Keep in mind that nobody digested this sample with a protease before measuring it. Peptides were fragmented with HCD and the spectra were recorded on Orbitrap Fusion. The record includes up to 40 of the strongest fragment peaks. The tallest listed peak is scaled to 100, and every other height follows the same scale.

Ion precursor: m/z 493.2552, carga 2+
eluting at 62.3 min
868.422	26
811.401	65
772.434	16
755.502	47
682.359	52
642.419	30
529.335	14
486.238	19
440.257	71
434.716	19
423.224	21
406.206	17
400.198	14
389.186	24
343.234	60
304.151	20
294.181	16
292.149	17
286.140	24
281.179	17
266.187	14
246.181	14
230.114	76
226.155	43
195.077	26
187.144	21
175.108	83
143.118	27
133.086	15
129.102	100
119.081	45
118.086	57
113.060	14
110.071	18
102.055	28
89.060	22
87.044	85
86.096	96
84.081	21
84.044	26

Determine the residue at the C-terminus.
Residue: valine (V).

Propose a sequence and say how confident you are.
{"QM(ox)LPPVEGV": 0.99}

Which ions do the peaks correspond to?
imm E-H2O (84.044); imm L/I (86.096); imm E (102.055); y1+ (118.086); y2+ (175.108); y3-H2O+ (286.140); int(PPV) (294.181); y3+ (304.151); b3+ (389.186); int(PPVE) (423.224); b4+ (486.238); b6+ (682.359); b7+ (811.401); b8+ (868.422)
Probable co-eluting peptide: TQILSVPKV (2+), giving b2+ (230.114); y2+ (246.181); y3+ (343.234); y5+ (529.335); y6+ (642.419); y7+ (755.502)